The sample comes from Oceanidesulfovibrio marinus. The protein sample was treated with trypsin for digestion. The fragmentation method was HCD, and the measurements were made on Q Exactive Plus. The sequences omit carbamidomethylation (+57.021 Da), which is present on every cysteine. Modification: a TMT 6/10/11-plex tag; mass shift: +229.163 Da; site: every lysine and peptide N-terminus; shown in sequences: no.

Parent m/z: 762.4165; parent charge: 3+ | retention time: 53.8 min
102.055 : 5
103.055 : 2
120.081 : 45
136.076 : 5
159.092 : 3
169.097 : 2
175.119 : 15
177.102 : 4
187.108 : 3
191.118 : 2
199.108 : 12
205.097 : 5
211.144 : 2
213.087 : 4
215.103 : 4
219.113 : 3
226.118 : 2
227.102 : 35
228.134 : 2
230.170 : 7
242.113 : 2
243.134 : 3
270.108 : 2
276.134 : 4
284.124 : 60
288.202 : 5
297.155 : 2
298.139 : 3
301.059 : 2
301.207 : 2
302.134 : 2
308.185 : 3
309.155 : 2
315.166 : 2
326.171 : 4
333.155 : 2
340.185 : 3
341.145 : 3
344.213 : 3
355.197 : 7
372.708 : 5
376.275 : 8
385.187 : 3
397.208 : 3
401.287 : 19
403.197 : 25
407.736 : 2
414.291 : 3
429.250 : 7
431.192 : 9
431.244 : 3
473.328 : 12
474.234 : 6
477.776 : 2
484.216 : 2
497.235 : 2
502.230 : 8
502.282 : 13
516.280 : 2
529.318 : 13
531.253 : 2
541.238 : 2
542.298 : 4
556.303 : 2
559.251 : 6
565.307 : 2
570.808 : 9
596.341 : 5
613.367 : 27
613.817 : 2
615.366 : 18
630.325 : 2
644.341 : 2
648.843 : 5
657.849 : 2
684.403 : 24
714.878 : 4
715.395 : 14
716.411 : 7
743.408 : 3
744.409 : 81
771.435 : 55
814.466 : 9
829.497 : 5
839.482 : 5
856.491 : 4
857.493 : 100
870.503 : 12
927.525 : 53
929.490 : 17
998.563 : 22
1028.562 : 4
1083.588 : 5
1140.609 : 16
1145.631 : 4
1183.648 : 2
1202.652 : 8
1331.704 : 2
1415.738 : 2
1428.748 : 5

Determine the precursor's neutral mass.
Multiplying (m/z − 1.00728) by 3 gives a neutral mass of 2284.228 Da.

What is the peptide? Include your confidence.
* NSALELPEGFAGVSAPDILR 0.99

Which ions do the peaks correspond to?
| m/z | ion |
|---|---|
| 175.119 | y1 |
| 288.202 | y2 |
| 401.287 | y3 |
| 613.367 | y5 |
| 684.403 | y6 |
| 771.435 | y7 |
| 870.503 | y8 |
| 927.525 | y9 |
| 998.563 | y10 |
| 1145.631 | y11 |
| 1202.652 | y12 |
| 1331.704 | y13 |
| 1428.748 | y14 |
| 714.878 | y14++ |
| 344.213 | b1 |
| 431.244 | b2 |
| 502.282 | b3 |
| 615.366 | b4 |
| 744.409 | b5 |
| 857.493 | b6 |
| 1083.588 | b8 |
| 1140.609 | b9 |
| 1415.738 | b12 |
| 596.341 | y5-NH3 |
| 839.482 | b6-H2O |
| 716.411 | a5 |
| 829.497 | a6 |
| 169.097 | internal-AP |
| 177.102 | internal-GF-CO |
| 187.108 | internal-VS |
| 191.118 | internal-FA-CO |
| 199.108 | internal-PE-CO |
| 205.097 | internal-GF |
| 211.144 | internal-LP |
| 213.087 | internal-PD |
| 219.113 | internal-FA |
| 227.102 | internal-PE |
| 228.134 | internal-AGV |
| 243.134 | internal-LE |
| 276.134 | internal-GFA |
| 284.124 | internal-PEG |
| 315.166 | internal-AGVS |
| 326.171 | internal-PDI |
| 333.155 | internal-GFAG |
| 340.185 | internal-ELP |
| 355.197 | internal-VSAP |
| 397.208 | internal-LPEG |
| 431.192 | internal-PEGF |
| 502.230 | internal-PEGFA |
| 559.251 | internal-PEGFAG |
| 102.055 | imm(E) |
| 120.081 | imm(F) |
| 230.170 | tag ion |

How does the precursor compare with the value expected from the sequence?
The computed m/z is 762.4161; the error is therefore +0.5 ppm.

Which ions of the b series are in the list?
b1, b2, b3, b4, b5, b6, b8, b9 and b12.

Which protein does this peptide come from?
Aminodeoxyfutalosine synthase (mqnE, A0ABX6NH75), residues 260 to 279.

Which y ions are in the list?
y1, y2, y3, y5, y6, y7, y8, y9, y10, y11, y12, y13 and y14.